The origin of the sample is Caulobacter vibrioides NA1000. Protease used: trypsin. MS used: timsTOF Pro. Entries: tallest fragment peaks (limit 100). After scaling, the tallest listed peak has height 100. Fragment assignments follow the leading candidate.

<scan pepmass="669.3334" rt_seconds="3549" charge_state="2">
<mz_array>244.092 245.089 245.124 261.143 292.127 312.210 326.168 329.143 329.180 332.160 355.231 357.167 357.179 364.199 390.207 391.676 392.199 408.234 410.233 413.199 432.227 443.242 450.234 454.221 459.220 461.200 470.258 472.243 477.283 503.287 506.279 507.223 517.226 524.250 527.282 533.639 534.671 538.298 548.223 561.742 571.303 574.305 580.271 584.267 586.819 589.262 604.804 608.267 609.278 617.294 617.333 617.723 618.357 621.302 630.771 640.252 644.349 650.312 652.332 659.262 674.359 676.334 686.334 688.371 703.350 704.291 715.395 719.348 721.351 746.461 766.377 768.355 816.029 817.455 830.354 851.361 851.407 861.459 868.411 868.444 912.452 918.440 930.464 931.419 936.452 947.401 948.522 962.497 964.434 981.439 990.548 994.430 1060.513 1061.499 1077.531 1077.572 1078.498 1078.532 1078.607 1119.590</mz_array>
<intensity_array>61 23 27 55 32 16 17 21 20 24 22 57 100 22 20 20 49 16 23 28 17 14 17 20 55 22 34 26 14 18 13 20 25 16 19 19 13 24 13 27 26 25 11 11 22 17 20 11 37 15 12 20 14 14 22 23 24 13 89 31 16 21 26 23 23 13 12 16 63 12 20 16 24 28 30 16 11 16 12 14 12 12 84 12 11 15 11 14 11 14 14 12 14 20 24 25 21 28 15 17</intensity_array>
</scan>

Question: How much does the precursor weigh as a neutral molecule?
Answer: M = (m/z − 1.00728) × 2 = 1336.652 Da.

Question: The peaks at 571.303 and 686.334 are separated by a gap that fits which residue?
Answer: Gap 115.031: aspartate (D), residue mass 115.027.

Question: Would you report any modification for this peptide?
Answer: Negative.

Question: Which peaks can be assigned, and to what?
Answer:
357.179,b3
652.332,y5
930.464,b8
244.092,b2
261.143,y2
392.199,int(PFF)
470.258,b4
1078.532,b9 isotope
686.334,b6
571.303,b5
1077.531,b9
355.231,int(QLI)
461.200,int(TDPF)
329.180,a3
507.223,int(DPFF)
766.377,b7-NH3
390.207,y3-H2O
1060.513,b9-NH3
868.411,y7
912.452,b8-H2O

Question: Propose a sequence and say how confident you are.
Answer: DQLITDPFFLE, probability 0.99

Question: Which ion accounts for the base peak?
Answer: Peak at m/z 357.179, assigned b3: the first 3 residues (DQL), charge 1+.

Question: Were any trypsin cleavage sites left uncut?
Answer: Missed cleavages: none.